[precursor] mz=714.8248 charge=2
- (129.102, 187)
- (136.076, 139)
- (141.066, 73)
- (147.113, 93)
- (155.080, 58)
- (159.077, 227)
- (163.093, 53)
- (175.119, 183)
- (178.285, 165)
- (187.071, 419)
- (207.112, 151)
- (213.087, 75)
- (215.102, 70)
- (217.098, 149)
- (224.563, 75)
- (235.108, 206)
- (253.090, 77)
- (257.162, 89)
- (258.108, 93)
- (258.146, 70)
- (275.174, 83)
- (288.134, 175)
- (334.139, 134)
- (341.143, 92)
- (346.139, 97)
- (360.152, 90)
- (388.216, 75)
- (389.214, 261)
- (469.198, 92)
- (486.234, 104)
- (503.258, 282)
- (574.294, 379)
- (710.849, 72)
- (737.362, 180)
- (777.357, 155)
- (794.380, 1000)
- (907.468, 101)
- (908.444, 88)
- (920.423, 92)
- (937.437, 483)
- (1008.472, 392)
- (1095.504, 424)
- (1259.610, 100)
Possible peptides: no peptide assigned
Precursor neutral mass: 1427.635 Da

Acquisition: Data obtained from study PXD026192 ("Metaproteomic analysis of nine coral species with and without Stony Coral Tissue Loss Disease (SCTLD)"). Sample conditions: organism: Pseudodiploria strigosa; material: coral nubbin (tissue with skeleton). Cleaved with trypsin. Which instrument? Orbitrap Fusion Lumos.